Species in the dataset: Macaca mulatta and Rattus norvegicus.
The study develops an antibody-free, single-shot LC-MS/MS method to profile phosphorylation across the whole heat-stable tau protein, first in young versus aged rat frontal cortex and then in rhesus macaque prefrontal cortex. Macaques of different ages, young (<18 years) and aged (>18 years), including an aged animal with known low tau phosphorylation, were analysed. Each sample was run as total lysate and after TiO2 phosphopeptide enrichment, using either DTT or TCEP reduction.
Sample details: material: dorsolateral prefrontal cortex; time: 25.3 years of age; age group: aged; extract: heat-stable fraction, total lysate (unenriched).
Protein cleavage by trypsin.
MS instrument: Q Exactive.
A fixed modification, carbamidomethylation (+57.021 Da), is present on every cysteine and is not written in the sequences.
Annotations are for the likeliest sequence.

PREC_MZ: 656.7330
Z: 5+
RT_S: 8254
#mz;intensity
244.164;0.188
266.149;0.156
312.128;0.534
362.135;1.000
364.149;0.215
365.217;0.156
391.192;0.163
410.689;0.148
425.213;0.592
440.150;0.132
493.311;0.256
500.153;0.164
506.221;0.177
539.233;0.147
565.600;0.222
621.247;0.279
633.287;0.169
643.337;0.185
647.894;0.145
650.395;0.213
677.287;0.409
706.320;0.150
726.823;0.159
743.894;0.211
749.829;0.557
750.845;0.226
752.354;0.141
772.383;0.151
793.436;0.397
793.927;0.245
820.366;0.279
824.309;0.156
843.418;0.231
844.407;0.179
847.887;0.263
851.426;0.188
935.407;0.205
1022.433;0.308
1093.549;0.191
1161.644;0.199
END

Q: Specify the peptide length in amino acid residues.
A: The peptide has 30 residues.

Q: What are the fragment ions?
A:
y3: 391.19
y4: 506.22
y5: 621.25
y7: 820.37
y7 2+: 410.69
y8: 935.41
y9: 1022.43
y12 2+: 706.32
y13 2+: 749.83
y15 2+: 847.89
y15 3+: 565.60
y23 3+: 843.42
b3: 312.13
b4: 425.21
b7: 752.35
b8: 851.43
b10: 1093.55
b14 2+: 743.89
b15 2+: 793.44
internal-PPA: 266.15
internal-SFE: 364.15
internal-PPAV: 365.22

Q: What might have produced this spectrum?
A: SSHLPTEVIEKPPAVPVSFEISDAKDDSER
Reliability: confident
Other candidates: none in contention

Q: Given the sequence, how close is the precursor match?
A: Referenced to the computed m/z of 656.7334, the error is -0.6 ppm.

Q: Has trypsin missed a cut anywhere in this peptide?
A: 1 missed: after K25.

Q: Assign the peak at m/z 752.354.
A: m/z 752.354 is due to b7, that is, the first 7 residues (SSHLPTE), charge 1+.

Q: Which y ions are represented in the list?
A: y3, y4, y5, y7, y8, y9, y12, y13, y15 and y23.